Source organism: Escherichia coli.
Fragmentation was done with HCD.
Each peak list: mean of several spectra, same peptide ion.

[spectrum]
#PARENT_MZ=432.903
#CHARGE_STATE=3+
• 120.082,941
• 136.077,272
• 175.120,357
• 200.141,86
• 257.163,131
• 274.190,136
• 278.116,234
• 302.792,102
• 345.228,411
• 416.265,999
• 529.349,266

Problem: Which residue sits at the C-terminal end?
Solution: It is arginine (R).

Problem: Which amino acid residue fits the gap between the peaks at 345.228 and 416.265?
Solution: Between the peaks lies a gap of 71.037, matching alanine (A), for which the residue mass is 71.037.

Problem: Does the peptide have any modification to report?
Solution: No modifications to list.

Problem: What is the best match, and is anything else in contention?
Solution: {"YNIETFLAAVR": "99%"}

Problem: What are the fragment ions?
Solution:
416.265: y4
120.082: imm. F
345.228: y3
175.120: y1
136.077: imm. Y
529.349: y5
278.116: b2
274.190: y2
257.163: y2-NH3

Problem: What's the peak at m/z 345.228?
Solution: The signal at m/z 345.228 corresponds to y3, namely the last 3 residues (AVR), charge 1+.

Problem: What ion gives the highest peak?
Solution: m/z 416.265: y4, the last 4 residues (AAVR), charge 1+.

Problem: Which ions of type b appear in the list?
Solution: b2.

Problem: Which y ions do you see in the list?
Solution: y1, y2, y3, y4 and y5.